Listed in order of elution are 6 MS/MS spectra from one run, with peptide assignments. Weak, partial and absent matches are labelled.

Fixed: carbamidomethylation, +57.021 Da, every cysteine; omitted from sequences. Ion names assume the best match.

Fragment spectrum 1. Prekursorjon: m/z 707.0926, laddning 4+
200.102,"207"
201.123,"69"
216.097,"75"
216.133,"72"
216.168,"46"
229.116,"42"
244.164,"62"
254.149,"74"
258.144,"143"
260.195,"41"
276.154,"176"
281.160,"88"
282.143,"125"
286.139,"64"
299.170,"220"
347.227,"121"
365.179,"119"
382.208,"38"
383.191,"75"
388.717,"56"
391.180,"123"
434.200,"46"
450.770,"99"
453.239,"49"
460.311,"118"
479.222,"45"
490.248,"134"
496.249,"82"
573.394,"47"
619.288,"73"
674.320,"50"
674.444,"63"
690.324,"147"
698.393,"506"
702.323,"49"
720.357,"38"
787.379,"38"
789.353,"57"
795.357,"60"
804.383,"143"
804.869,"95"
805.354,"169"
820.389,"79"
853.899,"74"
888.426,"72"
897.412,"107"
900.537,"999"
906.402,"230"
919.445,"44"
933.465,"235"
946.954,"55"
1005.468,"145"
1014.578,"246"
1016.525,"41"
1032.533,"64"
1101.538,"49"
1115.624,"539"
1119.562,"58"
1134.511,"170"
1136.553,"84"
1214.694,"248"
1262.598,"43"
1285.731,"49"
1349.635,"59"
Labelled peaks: 933.465 -> b8, 906.402 -> y8, 276.154 -> y2, 1134.511 -> y10, 805.354 -> y7, 690.324 -> y6, 1005.468 -> y9, 258.144 -> a3, 490.248 -> y4, 391.180 -> y3, 897.412 -> y16++, 853.899 -> y15++, 619.288 -> y5, 1032.533 -> b9, 286.139 -> b3, 795.357 -> y14-H2O++, 1349.635 -> y12, 1119.562 -> b10, 946.954 -> y17++, 1262.598 -> y11
Sequence: LGDYKNLEVSVEESKEVTDAEVDEK
How sure: almost certain
Bonds covered: 15 of 24
Protein match: Trigger factor (tig, Q8CWZ6)
Position in protein: 118-142
Observed mass: 2824.341 Da
Probably mixed in: QAVTNPETILSIK, charge 2, m/z 707.40; its peaks: 200.102 -> b2, 260.195 -> y2, 299.170 -> b3, 347.227 -> y3, 460.311 -> y4, 573.394 -> y5, 674.444 -> y6, 900.537 -> y8, 1014.578 -> y9, 1115.624 -> y10, 1214.694 -> y11, 1285.731 -> y12

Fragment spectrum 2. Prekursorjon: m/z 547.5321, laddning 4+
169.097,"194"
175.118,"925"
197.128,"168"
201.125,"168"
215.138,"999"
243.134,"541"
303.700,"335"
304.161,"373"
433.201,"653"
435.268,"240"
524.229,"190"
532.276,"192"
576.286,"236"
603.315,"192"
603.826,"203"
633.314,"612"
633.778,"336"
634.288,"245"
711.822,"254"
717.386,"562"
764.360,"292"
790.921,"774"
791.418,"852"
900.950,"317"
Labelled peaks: 215.138 -> a2, 175.118 -> y1, 791.418 -> y12++ iso1, 790.921 -> y12++, 717.386 -> y11++, 243.134 -> b2, 900.950 -> y14++, 435.268 -> y3, 603.315 -> b11-H2O++, 532.276 -> y4-H2O
Sequence: IEGSGYFLDKIEREDFLR
How sure: highly likely
Bonds covered: 6 of 17
Protein match: CRISPR-associated endonuclease Cas9 (cas9, Q8DTE3)
Position in protein: 383-400
Observed mass: 2186.099 Da

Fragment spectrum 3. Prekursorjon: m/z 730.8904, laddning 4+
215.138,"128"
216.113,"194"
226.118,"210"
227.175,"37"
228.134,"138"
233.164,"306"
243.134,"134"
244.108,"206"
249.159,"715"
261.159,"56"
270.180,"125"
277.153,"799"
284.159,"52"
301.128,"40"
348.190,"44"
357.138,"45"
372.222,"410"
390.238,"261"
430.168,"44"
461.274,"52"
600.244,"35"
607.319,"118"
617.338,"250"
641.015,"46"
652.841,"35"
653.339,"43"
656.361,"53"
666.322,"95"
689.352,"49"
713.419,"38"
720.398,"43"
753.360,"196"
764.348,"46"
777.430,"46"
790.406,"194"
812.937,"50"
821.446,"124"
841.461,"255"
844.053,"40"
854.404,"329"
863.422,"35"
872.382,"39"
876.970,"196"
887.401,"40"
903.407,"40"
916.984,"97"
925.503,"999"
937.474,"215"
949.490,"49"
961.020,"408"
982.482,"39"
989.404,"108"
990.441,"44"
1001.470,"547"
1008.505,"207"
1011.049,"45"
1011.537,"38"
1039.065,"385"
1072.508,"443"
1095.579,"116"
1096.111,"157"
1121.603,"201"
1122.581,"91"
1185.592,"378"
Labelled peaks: 925.503 -> y17++, 961.020 -> y18++, 1039.065 -> y20++, 841.461 -> y15++, 617.338 -> y17+++, 226.118 -> int PAG, 244.108 -> b2, 876.970 -> y16++, 216.113 -> a2, 228.134 -> int GVA, 270.180 -> int IGV, 916.984 -> y17-NH3++, 656.361 -> y11++, 812.937 -> y14++, 777.430 -> y13++, 641.015 -> y18+++, 430.168 -> b4, 301.128 -> b3, 982.482 -> b10-H2O, 600.244 -> b6-H2O
Sequence: GWGESTIIGVAPAGAEIHTRPFQLVTGR
How sure: highly likely
Bonds covered: 11 of 27
Protein match: S-(hydroxymethyl)glutathione dehydrogenase (IGS65_008260, A0AAX1K2B0)
Position in protein: 283-310
Observed mass: 2919.532 Da
Probably mixed in: YLLAFTSFM[Oxidation]PQK, charge 2, m/z 731.38; its peaks: 277.153 -> b2, 372.222 -> y3, 390.238 -> b3, 461.274 -> b4, 666.322 -> y5, 753.360 -> y6, 854.404 -> y7, 1001.470 -> y8, 1072.508 -> y9, 1185.592 -> y10

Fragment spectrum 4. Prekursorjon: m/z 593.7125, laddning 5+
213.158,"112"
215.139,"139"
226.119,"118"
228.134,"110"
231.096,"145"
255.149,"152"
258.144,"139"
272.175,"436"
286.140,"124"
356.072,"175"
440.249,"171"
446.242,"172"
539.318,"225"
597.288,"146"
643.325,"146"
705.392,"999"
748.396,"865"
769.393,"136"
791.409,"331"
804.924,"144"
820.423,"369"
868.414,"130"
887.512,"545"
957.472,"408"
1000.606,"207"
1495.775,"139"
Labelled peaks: 705.392 -> y6, 748.396 -> y13++, 957.472 -> b10, 820.423 -> y7, 539.318 -> int PITQV, 440.249 -> int PITQ, 597.288 -> b6-H2O, 643.325 -> y11++, 231.096 -> int TE, 1495.775 -> y13, 215.139 -> int IT, 258.144 -> b3, 286.140 -> int VAD, 213.158 -> int VL, 228.134 -> int QV
Sequence: GVTEEVATVADGQVLPITQVHDPVFSQK
How sure: about even
Observed mass: 2963.526 Da

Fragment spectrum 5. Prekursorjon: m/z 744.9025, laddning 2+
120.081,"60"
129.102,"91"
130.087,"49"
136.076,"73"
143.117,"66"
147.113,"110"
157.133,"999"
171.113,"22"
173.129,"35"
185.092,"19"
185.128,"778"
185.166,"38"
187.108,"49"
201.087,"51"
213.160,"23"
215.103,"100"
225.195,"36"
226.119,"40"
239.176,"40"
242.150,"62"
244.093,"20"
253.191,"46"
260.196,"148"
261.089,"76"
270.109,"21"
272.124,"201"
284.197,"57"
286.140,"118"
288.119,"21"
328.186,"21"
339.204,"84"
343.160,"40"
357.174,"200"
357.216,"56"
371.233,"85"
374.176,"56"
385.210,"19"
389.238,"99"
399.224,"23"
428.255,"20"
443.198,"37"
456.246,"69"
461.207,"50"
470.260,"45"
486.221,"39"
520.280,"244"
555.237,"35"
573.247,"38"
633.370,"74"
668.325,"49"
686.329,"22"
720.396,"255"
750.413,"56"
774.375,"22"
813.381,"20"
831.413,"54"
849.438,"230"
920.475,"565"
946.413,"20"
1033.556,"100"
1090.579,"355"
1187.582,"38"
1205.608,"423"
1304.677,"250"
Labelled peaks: 157.133 -> a2, 185.128 -> b2, 920.475 -> y8, 1205.608 -> y11, 1090.579 -> y10, 720.396 -> y6, 1304.677 -> y12, 520.280 -> y4, 849.438 -> y7, 272.124 -> int VDG, 260.196 -> y2, 286.140 -> int DGL, 147.113 -> y1, 215.103 -> int VD, 1033.556 -> y9, 389.238 -> y3, 129.102 -> y1-H2O, 261.089 -> int ME, 633.370 -> y5, 456.246 -> b5, 143.117 -> int GL-CO, 242.150 -> int GLA, 284.197 -> b3, 374.176 -> int IME, 201.087 -> int AE, 461.207 -> int ESIM, 187.108 -> int VD-CO, 130.087 -> y1-NH3, 185.166 -> int IV-CO, 213.160 -> int IV, 399.224 -> b4, 171.113 -> int GL, 270.109 -> int AES-H2O, 288.119 -> int AES, 328.186 -> int IVD, 385.210 -> int IVDG
Sequence: AIVDGLAESIMELK
How sure: almost certain
Bonds covered: 12 of 13
Protein match: SPFH domain-containing protein (IGS65_006640, A0AAX1K0Y4)
Position in protein: 224-237
Observed mass: 1487.790 Da

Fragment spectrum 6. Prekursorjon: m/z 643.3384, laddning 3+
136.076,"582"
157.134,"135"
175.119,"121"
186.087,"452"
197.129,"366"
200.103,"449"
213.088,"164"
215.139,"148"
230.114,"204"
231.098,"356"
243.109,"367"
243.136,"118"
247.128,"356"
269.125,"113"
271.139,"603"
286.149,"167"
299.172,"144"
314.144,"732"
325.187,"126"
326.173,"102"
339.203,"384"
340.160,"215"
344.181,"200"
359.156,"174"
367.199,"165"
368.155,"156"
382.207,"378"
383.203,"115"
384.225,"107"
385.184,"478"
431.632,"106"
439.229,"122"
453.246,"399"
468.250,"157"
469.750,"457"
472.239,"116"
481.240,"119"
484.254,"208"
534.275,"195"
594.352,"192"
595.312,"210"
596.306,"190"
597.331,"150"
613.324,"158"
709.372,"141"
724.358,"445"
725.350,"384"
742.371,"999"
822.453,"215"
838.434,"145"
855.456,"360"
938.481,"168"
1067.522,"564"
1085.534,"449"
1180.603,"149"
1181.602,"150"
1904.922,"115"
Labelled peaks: 742.371 -> b7, 314.144 -> int AGAN, 271.139 -> b3, 1067.522 -> b10-H2O, 186.087 -> int AN, 1085.534 -> b10, 200.103 -> b2, 724.358 -> b7-H2O, 725.350 -> b7-NH3, 243.109 -> int GAN, 197.129 -> int IT-H2O, 855.456 -> b8, 247.128 -> y2, 231.098 -> int TE, 595.312 -> b6-H2O, 230.114 -> int TQ, 344.181 -> int EIT, 596.306 -> b6-NH3, 359.156 -> int TQE, 938.481 -> b9-H2O, 367.199 -> b4-NH3, 213.088 -> int TE-H2O, 613.324 -> b6, 468.250 -> b5-NH3, 1181.602 -> b11-NH3, 1180.603 -> b11-H2O, 215.139 -> int IT, 838.434 -> b8-NH3, 299.172 -> int NAL, 243.136 -> int EI, 472.239 -> int ITQE, 384.225 -> b4, 326.173 -> int EIT-H2O
Sequence: QAAITQEITEIVAGANALD
How sure: highly likely
Bonds covered: 8 of 18
Protein match: ATP synthase gamma chain (atpG, P95788)
Position in protein: 274-292
Observed mass: 1926.993 Da

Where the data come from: Sample species: Streptococcus mutans serotype C. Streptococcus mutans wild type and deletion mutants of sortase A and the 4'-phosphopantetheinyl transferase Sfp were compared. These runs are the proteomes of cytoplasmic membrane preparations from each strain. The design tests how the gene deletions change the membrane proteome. Experimental condition: material: cytoplasmic membrane; medium: Terleckyj defined medium; genotype: srtA deletion. Peptides were generated by digestion with trypsin. Instrument of acquisition: Q Exactive HF.